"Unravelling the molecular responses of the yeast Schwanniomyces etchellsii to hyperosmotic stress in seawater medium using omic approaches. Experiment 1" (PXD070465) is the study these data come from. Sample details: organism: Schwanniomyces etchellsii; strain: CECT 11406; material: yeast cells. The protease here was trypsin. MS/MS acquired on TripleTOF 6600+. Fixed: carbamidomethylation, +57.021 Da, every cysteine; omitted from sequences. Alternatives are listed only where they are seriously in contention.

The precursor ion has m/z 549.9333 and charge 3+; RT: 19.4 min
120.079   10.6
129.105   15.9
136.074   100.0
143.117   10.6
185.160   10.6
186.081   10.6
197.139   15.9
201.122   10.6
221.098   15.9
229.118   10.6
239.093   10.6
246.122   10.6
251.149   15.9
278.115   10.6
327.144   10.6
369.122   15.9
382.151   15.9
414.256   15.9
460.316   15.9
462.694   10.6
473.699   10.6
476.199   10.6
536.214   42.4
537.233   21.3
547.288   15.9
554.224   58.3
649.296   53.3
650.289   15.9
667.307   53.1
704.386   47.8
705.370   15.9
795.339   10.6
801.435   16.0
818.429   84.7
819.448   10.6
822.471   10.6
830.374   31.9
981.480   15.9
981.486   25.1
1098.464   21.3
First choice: DHEATLYNDELSLK
Probability correct: 0.90
Also possible: none
Formula: C71H110N18O27
Precursor mass error: -0.4 ppm
Bonds covered: 5 of 13
Neutral mass: 1646.778 Da
Assigned peaks: 460.316 y4+ | 704.386 y6+ +DE | 818.429 y7+ +N | 981.486 y8+ +Y | 554.224 b5+ | 667.307 b6+ +L | 830.374 b7+ +Y | 129.105 y1-H2O+ | 536.214 b5-H2O+ | 649.296 b6-H2O+ | 278.115 YN internal